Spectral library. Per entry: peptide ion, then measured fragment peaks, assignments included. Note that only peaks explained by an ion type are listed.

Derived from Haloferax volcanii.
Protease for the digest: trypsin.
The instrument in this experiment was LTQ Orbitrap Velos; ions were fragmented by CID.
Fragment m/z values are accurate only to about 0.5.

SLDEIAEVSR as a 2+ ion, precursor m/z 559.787
(918.53 100%) <y8>
(490.30 60%) <y4>
(550.59 55%) <precursor-H2O^2+>
(674.44 51%) <y6>
(361.26 42%) <y3>
(540.35 39%) <b5-H2O>
(445.23 36%) <b4>
(803.51 31%) <y7>
(857.47 28%) <b8>
(262.14 27%) <y2>
(629.29 26%) <b6>
(427.21 20%) <b4-H2O>
(758.40 19%) <b7>
(201.06 17%) <b2>
(944.44 17%) <b9>
(316.17 17%) <b3>
(919.51 16%) <y8 isotope>
(459.93 15%) <y8^2+>
(173.15 14%) <a2>
(611.34 14%) <b6-H2O>
(245.10 14%) <y2-NH3>
(839.54 12%) <b8-H2O>
(675.36 8%) <y6 isotope>
(175.18 6%) <y1>
(491.23 6%) <y4 isotope>
(446.32 5%) <b4 isotope>
(900.49 4%) <y8-H2O>
Confidence: 0.99

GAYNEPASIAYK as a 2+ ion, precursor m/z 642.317
(749.38 100%) <y7>
(633.00 36%) <precursor-H2O^2+>
(578.31 31%) <y10^2+>
(535.12 24%) <b5>
(750.39 23%) <y7 isotope>
(518.15 18%) <b5-NH3>
(992.48 16%) <y9>
(878.42 14%) <y8>
(381.10 9%) <y3>
(903.39 7%) <b9>
(993.49 7%) <y9 isotope>
(494.22 6%) <y4>
(536.18 6%) <b5 isotope>
(517.18 5%) <b5-H2O>
(974.40 5%) <b10>
(581.33 4%) <y5>
(652.40 4%) <y6>
(1138.58 4%) <y10-NH3>
Confidence: 0.99

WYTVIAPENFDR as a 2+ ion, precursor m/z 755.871
(848.41 100%) <y7>
(777.36 78%) <y6>
(961.50 55%) <y8>
(734.40 51%) <b6>
(1161.63 33%) <y10>
(645.39 24%) <b5-H2O>
(716.44 24%) <b6-H2O>
(735.41 18%) <b6 isotope>
(746.92 16%) <precursor-H2O^2+>
(532.25 16%) <b4-H2O>
(960.54 15%) <b8>
(849.39 11%) <y7 isotope>
(433.12 10%) <b3-H2O>
(717.58 10%) <b6-H2O isotope>
(962.58 9%) <y8 isotope>
(706.52 7%) <a6>
Confidence: 0.99

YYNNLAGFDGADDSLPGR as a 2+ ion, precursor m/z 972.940
(1206.58 100%) <y12>
(1277.58 88%) <y13>
(887.46 35%) <y9>
(1002.40 35%) <y10>
(1207.66 26%) <y12 isotope>
(1616.63 26%) <b15>
(1617.70 23%) <b15 isotope>
(1149.61 21%) <y11>
(329.17 17%) <y3>
(668.31 16%) <b5>
(1599.75 16%) <b15-NH3>
(1278.70 15%) <y13 isotope>
(1598.69 14%) <b15-H2O>
(1058.49 13%) <b9>
(739.38 12%) <b6>
(1504.82 12%) <y15>
(1390.66 12%) <y14>
(722.26 10%) <b6-NH3>
(943.51 9%) <b8>
(926.43 9%) <b8-NH3>
(644.33 9%) <y6>
(1416.61 9%) <b13>
(651.25 8%) <b5-NH3>
(1003.38 8%) <y10 isotope>
(1259.63 7%) <y13-H2O>
(759.37 7%) <y7>
(442.34 7%) <y4>
(1391.70 5%) <y14 isotope>
(830.45 5%) <y8>
(1301.57 5%) <b12>
(529.29 5%) <y5>
(1505.87 5%) <y15 isotope>
(441.15 5%) <b3>
(1503.51 5%) <b14>
(1059.35 5%) <b9 isotope>
(299.09 4%) <a2>
(927.40 4%) <b8-NH3 isotope>
(723.39 4%) <b6-NH3 isotope>
Confidence: 0.99

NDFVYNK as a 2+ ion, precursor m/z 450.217
(670.42 100%) <y5>
(441.48 86%) <precursor-H2O^2+>
(424.25 52%) <y3>
(523.32 41%) <y4>
(377.17 36%) <b3>
(230.06 25%) <b2>
(476.20 24%) <b4>
(671.38 7%) <y5 isotope>
(202.06 5%) <a2>
(261.23 5%) <y2>
(212.04 4%) <b2-H2O>
(753.44 4%) <b6>
(639.36 4%) <b5>
(378.10 3%) <b3 isotope>
Confidence: 0.99

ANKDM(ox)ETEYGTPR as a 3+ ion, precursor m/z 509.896
(593.33 100%) <y5>
(430.25 87%) <y4>
(468.31 68%) <b8^2+>
(459.41 55%) <b8-H2O^2+>
(549.84 47%) <b9^2+>
(540.95 41%) <b9-H2O^2+>
(935.40 25%) <b8>
(594.31 21%) <y5 isotope>
(297.24 20%) <b3-NH3 or y5^2+>
(672.11 20%) <y11^2+>
(722.40 19%) <y6>
(575.31 19%) <y5-H2O>
(373.21 14%) <y3>
(272.19 12%) <y2>
(431.24 11%) <y4 isotope>
(705.29 10%) <b6>
(578.41 8%) <b10^2+>
(723.36 7%) <y6 isotope>
(936.43 7%) <b8 isotope>
(704.34 7%) <y6-H2O>
Confidence: 0.99